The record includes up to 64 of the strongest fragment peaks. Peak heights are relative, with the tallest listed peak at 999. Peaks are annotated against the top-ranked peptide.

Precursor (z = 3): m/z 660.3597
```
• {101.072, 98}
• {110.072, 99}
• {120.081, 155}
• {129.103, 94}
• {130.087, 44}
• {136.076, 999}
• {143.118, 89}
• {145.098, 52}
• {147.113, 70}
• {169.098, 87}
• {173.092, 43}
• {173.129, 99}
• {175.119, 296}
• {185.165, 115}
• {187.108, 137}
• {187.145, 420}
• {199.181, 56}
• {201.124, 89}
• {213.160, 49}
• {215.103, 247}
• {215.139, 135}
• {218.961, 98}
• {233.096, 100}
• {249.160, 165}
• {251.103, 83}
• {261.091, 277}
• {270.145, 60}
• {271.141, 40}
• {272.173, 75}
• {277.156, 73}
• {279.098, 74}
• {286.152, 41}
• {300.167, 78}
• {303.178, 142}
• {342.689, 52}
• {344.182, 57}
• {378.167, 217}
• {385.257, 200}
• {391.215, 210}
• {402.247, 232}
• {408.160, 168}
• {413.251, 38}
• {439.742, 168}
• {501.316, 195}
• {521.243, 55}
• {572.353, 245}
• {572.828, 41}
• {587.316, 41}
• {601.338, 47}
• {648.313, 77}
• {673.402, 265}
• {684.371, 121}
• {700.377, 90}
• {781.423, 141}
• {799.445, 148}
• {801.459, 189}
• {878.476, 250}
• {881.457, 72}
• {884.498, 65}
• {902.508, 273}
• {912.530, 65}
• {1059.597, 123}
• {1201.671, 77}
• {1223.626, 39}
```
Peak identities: immonium Y = 136.076, y1+ = 175.119, y8+ = 902.508, y6+ = 673.402, b2+ = 215.103, y5+ = 572.353, y3+ = 402.247, b3+ = 378.167, y4+ = 501.316, y7+ = 801.459, internal YL-CO = 249.160, y2+ = 303.178, a2+ = 187.108, internal LS-CO = 173.129, immonium Q = 101.072, internal LS = 201.124, internal DY-CO = 251.103, internal GK[+114.0429] = 300.167, y10+ = 1201.671, internal GK[+114.0429]-CO = 272.173, internal DY = 279.098, internal YL = 277.156, y8-H2O+ = 884.498, internal TA-CO = 145.098, y10++ = 601.338, internal TA = 173.092, y2-NH3+ = 286.152, y9++ = 572.828, internal LGK[+114.0429] = 413.251
Sequence: VDYLSSLGK[+114.0429]TQTAVVQR (0.99)
Modifications: a diglycine remnant of ubiquitin on K9; Intensity explained: 53%; Bond coverage: 12 of 16; Protein match: Flotillin-2 (FLOT2, Q14254); Protein positions: 161-177; Species: Homo sapiens

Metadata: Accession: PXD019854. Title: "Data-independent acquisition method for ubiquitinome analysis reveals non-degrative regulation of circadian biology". Sample organism: Homo sapiens. The sample: strain: U2OS; material: cells; treatment: MG132 (proteasome inhibitor); dose: 10 µM; time: 4 h; medium: DMEM with 10% fetal bovine serum; extract: diGly (K-ε-GG) antibody enrichment; fraction: pool P1. Enzyme: trypsin. The measurements used Q Exactive as the mass spectrometer and HCD for fragmentation.